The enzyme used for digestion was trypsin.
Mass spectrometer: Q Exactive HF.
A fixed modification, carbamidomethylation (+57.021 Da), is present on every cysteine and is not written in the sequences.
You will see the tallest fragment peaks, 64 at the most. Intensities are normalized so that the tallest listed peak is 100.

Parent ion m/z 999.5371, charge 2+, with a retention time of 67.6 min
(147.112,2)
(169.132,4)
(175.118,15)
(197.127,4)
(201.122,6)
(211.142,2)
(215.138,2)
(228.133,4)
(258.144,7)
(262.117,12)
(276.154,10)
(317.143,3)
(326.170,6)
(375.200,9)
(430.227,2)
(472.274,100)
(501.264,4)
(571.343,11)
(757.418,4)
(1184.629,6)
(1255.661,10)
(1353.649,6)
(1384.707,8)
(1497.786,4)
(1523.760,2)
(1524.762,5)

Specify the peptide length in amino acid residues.
18 residues.

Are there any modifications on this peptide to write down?
No, there is none to report.

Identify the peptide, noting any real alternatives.
TTNLALEAADQLWVPVEK, 90%

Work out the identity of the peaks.
147.112  y1
169.132  int VP-CO
197.127  int VP
228.133  int NL
258.144  y2-H2O
276.154  y2
317.143  b3
326.170  int PVE
430.227  b4
472.274  y4
501.264  b5
571.343  y5
757.418  y6
1184.629  y10
1255.661  y11
1384.707  y12
1497.786  y13